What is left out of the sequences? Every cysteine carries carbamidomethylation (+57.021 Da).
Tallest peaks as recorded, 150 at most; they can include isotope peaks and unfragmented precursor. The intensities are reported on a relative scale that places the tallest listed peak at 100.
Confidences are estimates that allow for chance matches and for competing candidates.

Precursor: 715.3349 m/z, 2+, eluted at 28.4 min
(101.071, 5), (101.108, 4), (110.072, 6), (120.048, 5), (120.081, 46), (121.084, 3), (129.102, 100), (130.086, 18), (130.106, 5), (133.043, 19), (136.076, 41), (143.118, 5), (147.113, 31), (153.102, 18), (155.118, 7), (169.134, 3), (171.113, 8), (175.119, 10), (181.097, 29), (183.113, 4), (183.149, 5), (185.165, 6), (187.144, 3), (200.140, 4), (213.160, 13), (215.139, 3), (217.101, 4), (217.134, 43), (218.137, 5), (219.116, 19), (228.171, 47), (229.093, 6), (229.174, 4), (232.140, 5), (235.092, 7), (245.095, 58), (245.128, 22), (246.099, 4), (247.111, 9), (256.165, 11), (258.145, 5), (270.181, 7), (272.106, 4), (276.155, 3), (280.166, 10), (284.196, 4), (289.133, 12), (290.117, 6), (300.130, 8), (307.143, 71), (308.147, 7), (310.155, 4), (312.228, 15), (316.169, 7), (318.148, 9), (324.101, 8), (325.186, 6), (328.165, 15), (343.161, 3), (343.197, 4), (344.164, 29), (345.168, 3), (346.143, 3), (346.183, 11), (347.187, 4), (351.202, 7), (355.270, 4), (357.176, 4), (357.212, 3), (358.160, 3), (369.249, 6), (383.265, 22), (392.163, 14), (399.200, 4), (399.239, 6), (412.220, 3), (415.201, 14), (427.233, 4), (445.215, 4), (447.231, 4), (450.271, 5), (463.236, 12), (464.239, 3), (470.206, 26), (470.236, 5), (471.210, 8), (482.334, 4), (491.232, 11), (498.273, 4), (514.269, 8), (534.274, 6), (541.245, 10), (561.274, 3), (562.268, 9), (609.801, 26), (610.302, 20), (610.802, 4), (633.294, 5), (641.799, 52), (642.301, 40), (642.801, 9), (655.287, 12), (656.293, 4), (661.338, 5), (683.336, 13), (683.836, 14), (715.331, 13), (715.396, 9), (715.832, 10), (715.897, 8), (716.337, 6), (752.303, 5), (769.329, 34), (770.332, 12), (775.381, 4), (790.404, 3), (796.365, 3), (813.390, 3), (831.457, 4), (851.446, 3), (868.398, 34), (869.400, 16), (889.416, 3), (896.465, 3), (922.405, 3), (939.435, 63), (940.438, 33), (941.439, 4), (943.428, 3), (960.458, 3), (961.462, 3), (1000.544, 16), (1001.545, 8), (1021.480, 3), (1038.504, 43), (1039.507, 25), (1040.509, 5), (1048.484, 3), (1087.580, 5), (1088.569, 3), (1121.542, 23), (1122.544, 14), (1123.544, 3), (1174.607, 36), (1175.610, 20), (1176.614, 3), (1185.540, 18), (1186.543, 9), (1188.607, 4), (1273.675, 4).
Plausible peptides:
#1 FPM(+15.99)VAVNNAYCK 99%
Theoretical neutral mass: 1428.6530 Da
Matched intensity: 73%
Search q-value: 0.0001
Protein match: Adenosylhomocysteinase (ahcY, A3DEQ3)
Location: 168-179
Order taken from the database: none
Interpreted peaks:
147.113: y1
307.143: y2
470.206: y3
541.245: y4
655.287: y5
769.329: y6
868.398: y7
939.435: y8
1038.504: y9
1185.540: y10
641.799: y11++
245.128: b2
392.163: b3
491.232: b4
562.268: b5
661.338: b6
775.381: b7
889.416: b8
960.458: b9
129.102: y1-H2O
130.086: y1-NH3
289.133: y2-H2O
290.117: y2-NH3
752.303: y6-NH3
922.405: y8-NH3
1021.480: y9-NH3
1121.542: y10-CH4SO
609.801: y11-CH4SO++
328.165: b3-CH4SO
427.233: b4-CH4SO
498.273: b5-CH4SO
896.465: b9-CH4SO
943.428: b9-NH3
217.134: a2
463.236: a4
534.274: a5
683.336: precursor-CH4SO++
715.331: precursor++
143.118: int VA-CO
171.113: int VA
217.101: int PM(+15.99)-CO
219.116: int M(+15.99)V-CO
229.093: int NN
245.095: int PM(+15.99)
247.111: int M(+15.99)V
270.181: int VAV
300.130: int NNA
318.148: int M(+15.99)VA
324.101: int YC
344.164: int PM(+15.99)V
399.200: int AVNN
415.201: int PM(+15.99)VA
514.269: int PM(+15.99)VAV
101.108: imm(K)
120.081: imm(F)
133.043: imm(C(cam))
136.076: imm(Y)
121.084: imm(F) isotope
130.106: y1-H2O isotope
218.137: a2 isotope
246.099: int PM(+15.99) isotope
308.147: y2 isotope
345.168: int PM(+15.99)V isotope
464.239: a4 isotope
471.210: y3 isotope
610.302: y11-CH4SO++ isotope
610.802: y11-CH4SO++ 2nd isotope
642.301: y11++ isotope
642.801: y11++ 2nd isotope
656.293: y5 isotope
683.836: precursor-CH4SO++ isotope
715.832: precursor++ isotope
716.337: precursor++ 2nd isotope
770.332: y6 isotope
869.400: y7 isotope
940.438: y8 isotope
941.439: y8 2nd isotope
961.462: b9 isotope
1039.507: y9 isotope
1040.509: y9 2nd isotope
1122.544: y10-CH4SO isotope
1123.544: y10-CH4SO 2nd isotope
1186.543: y10 isotope

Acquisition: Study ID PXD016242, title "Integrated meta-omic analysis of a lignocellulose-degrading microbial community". Sample conditions: organism: SEM1b microbial consortium (Ruminiclostridium thermocellum, Coprothermobacter proteolyticus, Methanothermobacter thermautotrophicus and others); material: cells from culture; medium: spruce cellulose medium; time: 23 h. Cleavage enzyme: trypsin. Spectra were recorded on Q Exactive using HCD fragmentation.